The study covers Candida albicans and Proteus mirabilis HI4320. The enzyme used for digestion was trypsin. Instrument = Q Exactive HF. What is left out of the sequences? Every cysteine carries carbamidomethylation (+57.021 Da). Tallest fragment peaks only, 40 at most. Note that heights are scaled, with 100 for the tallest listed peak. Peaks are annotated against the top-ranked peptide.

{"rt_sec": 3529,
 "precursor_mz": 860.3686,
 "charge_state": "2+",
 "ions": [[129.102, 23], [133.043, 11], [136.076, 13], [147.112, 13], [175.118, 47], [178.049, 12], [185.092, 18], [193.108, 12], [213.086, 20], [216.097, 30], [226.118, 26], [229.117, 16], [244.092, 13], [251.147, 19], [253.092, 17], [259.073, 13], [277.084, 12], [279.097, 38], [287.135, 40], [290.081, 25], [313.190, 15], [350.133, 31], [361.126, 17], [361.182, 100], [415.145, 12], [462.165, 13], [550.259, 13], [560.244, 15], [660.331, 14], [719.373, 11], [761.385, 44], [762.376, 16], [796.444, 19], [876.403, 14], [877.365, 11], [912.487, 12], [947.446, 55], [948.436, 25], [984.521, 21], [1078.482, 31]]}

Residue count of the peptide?
15 amino acid residues.

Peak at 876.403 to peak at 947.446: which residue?
They sit 71.043 apart, and that matches alanine (A) (residue mass 71.037).

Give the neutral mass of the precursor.
Computed: 1718.723 Da. Method: (m/z − 1.00728) × 2.

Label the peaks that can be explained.
175.12 y1 +R | 361.18 y3 +GE | 660.33 y6 +LAD | 761.39 y7 +T | 876.40 y8 +D | 947.45 y9 +A | 1078.48 y10 +M | 277.08 b2 +EM[Oxidation] | 287.14 y2-NH3 | 213.09 b2-CH4SO | 259.07 b2-H2O | 229.12 internal-LD | 244.09 internal-ADG | 253.09 internal-DH

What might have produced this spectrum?
EM[Oxidation]LDHMADTLADGER
How sure: firm